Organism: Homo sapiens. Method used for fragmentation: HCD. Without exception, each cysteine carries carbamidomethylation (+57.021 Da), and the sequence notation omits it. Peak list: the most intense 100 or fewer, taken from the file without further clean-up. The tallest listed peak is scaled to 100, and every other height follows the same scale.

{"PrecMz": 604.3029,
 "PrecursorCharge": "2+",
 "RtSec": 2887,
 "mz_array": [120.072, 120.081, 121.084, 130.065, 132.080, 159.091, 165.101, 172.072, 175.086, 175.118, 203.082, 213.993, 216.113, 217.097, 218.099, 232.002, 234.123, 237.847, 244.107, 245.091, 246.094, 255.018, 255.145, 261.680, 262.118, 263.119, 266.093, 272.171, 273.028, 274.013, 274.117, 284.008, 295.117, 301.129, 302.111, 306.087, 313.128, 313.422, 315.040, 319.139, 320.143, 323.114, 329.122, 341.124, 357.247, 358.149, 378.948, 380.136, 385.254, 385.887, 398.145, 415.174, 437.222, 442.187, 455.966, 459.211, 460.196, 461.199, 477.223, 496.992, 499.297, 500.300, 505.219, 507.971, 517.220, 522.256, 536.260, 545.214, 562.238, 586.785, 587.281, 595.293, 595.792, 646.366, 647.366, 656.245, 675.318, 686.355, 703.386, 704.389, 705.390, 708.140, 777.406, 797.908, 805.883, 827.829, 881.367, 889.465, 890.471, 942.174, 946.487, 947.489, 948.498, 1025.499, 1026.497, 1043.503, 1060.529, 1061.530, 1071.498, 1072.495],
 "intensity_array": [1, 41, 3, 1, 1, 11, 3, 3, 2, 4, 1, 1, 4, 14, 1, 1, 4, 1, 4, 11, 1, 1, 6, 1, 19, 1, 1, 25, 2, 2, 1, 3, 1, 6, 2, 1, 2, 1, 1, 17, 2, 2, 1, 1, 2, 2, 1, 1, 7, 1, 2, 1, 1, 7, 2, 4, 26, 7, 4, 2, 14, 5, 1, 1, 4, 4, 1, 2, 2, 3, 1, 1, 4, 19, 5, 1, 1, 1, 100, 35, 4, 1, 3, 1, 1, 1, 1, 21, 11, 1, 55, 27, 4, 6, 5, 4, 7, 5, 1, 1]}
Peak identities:
175.118: y1 +R
272.171: y2 +P
385.254: y3 +L
499.297: y4 +N
646.366: y5 +F
703.386: y6 +G
889.465: y7 +W
946.487: y8 +G
1060.529: y9 +N
262.118: b2 +FN
319.139: b3 +G
505.219: b4 +W
562.238: b5 +G
255.145: y2-NH3
686.355: y6-NH3
1043.503: y9-NH3
522.256: y9-NH3 2+
244.107: b2-H2O
245.091: b2-NH3
301.129: b3-H2O
302.111: b3-NH3
545.214: b5-NH3
234.123: a2
477.223: a4
595.293: p-H2O 2+
595.792: p-NH3 2+
172.072: int. NG
358.149: int. NGW
415.174: int. NGWG
120.081: imm F
159.091: imm W
121.084: imm F isotope
246.094: b2-NH3 isotope
263.119: b2 isotope
320.143: b3 isotope
500.300: y4 isotope
647.366: y5 isotope
704.389: y6 isotope
705.390: y6 2nd isotope
890.471: y7 isotope
947.489: y8 isotope
948.498: y8 2nd isotope
1061.530: y9 isotope
Putative peptide: FNGWGFNLPR
Confidence in the match: firm
Theoretical neutral mass: 1206.5934 Da | Bonds covered: 9 of 9 | Source protein: Metallophosphoesterase MPPED2 (MPPED2, Q15777) | Taxon: Homo sapiens | Observed mass: 1206.591 Da